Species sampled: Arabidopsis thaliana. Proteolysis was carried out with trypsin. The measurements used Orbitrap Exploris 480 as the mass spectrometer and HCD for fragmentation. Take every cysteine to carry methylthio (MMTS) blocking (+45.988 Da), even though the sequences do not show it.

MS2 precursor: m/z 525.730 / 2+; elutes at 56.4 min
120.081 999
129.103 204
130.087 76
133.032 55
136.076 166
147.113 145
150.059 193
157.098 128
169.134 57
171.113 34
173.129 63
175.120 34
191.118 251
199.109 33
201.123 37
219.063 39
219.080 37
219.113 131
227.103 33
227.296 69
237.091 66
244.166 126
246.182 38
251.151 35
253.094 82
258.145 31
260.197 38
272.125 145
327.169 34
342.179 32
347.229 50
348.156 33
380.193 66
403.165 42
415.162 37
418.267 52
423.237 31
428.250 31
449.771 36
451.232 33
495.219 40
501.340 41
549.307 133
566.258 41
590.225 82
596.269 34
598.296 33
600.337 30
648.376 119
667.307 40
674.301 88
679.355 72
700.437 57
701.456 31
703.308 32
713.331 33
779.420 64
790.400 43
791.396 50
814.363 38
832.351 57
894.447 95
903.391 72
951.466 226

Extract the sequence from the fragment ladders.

The neutral mass is 1049.445 Da for the 2+ precursor at m/z 525.730.

y ladder (C-terminus first), start = water + proton (19.018):
y1 150.059: +131.041 = M
y2 237.091: +87.032 = S
y ion 590.225: +353.134 = a stretch that the mass alone does not identify
y ion 703.308: +113.083 = L/I
y ion 832.351: +129.043 = E
y ion 903.391: +71.040 = A
Gap between the last y ion and the whole peptide (MH+): 147.06 = F

From the N-terminus, the b series, with one proton (1.007) as its origin:
b2 219.113: +218.106 = a gap (could be A + F, in either order)
b3 348.156: +129.043 = E
b5 598.296: +250.140 = a gap (could be H + L/I, in either order)
b6 713.331: +115.035 = D
Last b ion to MH+ minus water: 319.11 = a stretch that the mass alone does not identify

The complement of y 590.225 lies 137.06 from b 598.296: H
The complement of y 237.091 lies 101.04 from b 713.331: T

The assignment is FAELHDTSM, and calculation gives its mass as 1049.449 Da. The mass differences alone cannot distinguish L from I.

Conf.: 0.99
Matched peaks:
| m/z | ion |
|---|---|
| 150.059 | y1 +M |
| 237.091 | y2 +S |
| 590.225 | y5 +HDT |
| 703.308 | y6 +L |
| 832.351 | y7 +E |
| 903.391 | y8 +A |
| 219.113 | b2 +FA |
| 348.156 | b3 +E |
| 598.296 | b5 +LH |
| 713.331 | b6 +D |
| 219.080 | y2-H2O |
| 191.118 | a2 |
| 380.193 | internal ELH |
| 451.232 | internal AELH |
| 495.219 | internal ELHD |
| 120.081 | immonium F |